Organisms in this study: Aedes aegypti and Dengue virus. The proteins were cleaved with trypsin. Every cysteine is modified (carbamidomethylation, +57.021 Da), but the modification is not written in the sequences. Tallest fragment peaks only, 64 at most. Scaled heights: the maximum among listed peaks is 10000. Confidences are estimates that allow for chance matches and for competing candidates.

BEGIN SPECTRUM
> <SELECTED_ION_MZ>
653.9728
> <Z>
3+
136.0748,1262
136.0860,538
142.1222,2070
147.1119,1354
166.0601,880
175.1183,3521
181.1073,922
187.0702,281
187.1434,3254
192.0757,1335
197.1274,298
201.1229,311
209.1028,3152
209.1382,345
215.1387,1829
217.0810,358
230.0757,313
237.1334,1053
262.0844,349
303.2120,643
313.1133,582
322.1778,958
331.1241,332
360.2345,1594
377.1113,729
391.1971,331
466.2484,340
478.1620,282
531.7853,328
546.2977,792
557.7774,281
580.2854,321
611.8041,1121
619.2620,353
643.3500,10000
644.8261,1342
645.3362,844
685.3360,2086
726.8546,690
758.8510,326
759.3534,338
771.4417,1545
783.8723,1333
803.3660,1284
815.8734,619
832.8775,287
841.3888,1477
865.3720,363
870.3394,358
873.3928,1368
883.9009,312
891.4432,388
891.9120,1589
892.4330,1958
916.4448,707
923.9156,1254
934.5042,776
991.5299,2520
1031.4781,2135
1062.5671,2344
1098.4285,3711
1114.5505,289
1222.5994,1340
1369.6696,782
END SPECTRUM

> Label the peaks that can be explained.
* 136.0748 = imm. Y
* 175.1183 = y1
* 187.0702 = internal-GE
* 187.1434 = a2
* 197.1274 = b2-H2O
* 215.1387 = b2
* 217.0810 = internal-TD
* 230.0757 = internal-DN
* 262.0844 = internal-NM(ox)
* 303.2120 = y2
* 313.1133 = internal-TDN-H2O
* 322.1778 = y6++
* 331.1241 = internal-TDN
* 360.2345 = y3
* 377.1113 = internal-DNM(ox)
* 478.1620 = internal-TDNM(ox)
* 531.7853 = y10++
* 546.2977 = y5
* 611.8041 = y11++
* 643.3500 = y6
* 685.3360 = y12++
* 726.8546 = y13-CH4SO++
* 758.8510 = y13++
* 759.3534 = y13++ M+1
* 771.4417 = y7
* 783.8723 = y14-CH4SO++
* 815.8734 = y14++
* 841.3888 = y15-CH4SO++
* 873.3928 = y15++
* 891.9120 = y16-CH4SO++
* 923.9156 = y16++
* 934.5042 = y8
* 991.5299 = y9
* 1062.5671 = y10
* 1222.5994 = y11
* 1369.6696 = y12

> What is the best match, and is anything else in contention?
ITDNM(ox)FCAGYKPGEGKR
Reliability: very strong, 99%

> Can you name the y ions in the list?
y1, y2, y3, y5, y6, y7, y8, y9, y10, y11, y12, y13, y14, y15 and y16.

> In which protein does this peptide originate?
Prothrombin (F2, P00735, Bos taurus), residues 547 to 563.

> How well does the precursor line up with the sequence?
Using the theoretical m/z of 653.9732, one obtains an error of -0.7 ppm.

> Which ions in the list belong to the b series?
b2.